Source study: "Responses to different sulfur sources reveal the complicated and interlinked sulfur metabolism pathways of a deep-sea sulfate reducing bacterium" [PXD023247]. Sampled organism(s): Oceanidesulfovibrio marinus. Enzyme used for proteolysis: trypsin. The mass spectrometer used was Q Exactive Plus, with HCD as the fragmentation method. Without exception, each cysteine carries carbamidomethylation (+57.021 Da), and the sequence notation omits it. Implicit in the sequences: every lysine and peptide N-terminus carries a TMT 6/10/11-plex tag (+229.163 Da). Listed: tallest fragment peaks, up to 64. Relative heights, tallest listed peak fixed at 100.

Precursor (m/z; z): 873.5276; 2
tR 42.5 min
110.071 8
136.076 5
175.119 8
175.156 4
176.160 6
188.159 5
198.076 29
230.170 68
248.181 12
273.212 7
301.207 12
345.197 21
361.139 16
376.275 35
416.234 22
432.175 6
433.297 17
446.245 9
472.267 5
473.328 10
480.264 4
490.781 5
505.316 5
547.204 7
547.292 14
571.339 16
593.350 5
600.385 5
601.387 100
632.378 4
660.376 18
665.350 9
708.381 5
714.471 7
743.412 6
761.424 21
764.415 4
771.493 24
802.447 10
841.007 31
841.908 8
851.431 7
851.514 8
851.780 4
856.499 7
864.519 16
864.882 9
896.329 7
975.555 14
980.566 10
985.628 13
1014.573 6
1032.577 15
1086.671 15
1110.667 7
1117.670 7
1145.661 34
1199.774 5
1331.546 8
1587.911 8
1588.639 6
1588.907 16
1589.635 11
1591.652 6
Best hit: DTTLTLTGLPAGK - 99%
Modified residues: only the fixed ones; Molecular formula: C72[13C]8H138N16[15N]2O24; Share of listed intensity explained: 56%; Protein: Lipoprotein (DQK91_13625, A0A6P1ZEJ6); Species: Oceanidesulfovibrio marinus; Precursor neutral mass: 1745.041 Da; Order taken from the database: L6-T7, P10-A11
Identified fragments: 230.170 cleaved tag; 345.197 b(1)+; 376.275 y(1)+; 433.297 y(2)+; 446.245 b(2)+; 547.292 b(3)+; 600.385 y(10)++; 601.387 y(4)+; 632.378 a(4)+; 660.376 b(4)+; 714.471 y(5)+; 743.412 b(5)-H2O+; 761.424 b(5)+; 771.493 y(6)+; 856.499 b(6)-H2O+; 864.519 precursor-H2O++; 975.555 b(7)+; 985.628 y(8)+; 1014.573 b(8)-H2O+; 1032.577 b(8)+; 1086.671 y(9)+; 1117.670 a(9)+; 1145.661 b(9)+